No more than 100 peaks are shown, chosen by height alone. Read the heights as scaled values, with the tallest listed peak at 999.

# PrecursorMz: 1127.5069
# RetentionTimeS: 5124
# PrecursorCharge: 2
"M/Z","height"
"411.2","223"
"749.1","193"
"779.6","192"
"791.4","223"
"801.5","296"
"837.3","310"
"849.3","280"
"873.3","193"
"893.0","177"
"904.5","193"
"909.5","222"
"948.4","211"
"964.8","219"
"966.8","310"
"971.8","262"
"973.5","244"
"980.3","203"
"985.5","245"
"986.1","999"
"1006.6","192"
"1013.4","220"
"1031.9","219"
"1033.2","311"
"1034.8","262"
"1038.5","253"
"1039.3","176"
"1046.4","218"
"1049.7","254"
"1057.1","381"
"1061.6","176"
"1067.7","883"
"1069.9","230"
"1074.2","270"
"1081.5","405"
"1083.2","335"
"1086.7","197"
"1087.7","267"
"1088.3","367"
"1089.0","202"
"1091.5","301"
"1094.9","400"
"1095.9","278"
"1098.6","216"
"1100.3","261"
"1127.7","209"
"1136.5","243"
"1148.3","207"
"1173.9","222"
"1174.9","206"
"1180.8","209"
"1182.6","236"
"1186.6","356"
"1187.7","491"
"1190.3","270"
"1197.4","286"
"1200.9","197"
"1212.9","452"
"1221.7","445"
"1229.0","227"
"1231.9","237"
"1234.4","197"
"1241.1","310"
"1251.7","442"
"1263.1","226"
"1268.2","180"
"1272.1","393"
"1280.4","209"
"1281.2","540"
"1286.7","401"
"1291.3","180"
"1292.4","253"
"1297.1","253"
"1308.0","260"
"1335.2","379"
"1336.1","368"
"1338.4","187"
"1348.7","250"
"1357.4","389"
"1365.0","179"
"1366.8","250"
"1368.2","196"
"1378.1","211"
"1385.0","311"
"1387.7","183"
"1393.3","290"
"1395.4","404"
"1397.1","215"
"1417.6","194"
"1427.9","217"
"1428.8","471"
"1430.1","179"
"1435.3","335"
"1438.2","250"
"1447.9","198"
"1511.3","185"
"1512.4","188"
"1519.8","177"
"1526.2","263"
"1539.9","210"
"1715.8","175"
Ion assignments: 966.8 [y8], 1067.7 [y9 +T], 1180.8 [y10 +I], 1251.7 [y11 +A], 1366.8 [y12 +D], 986.1 [y18++], 1187.7 [b12], 1049.7 [y9-H2O], 985.5 [b10-H2O]
Peptide matches:
1. (+27.99)-SPAPSSDFADAITELEDAFSR	0.40

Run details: Species listed for the study: Mus musculus and Rattus norvegicus. Sample details: material: brain membrane fraction; treatment: affinity purification with anti-RTN4R; method: Orbitrap Elite, CID top10. The proteins were cleaved with trypsin. Fragment masses are of low resolution, good to about 0.5 m/z.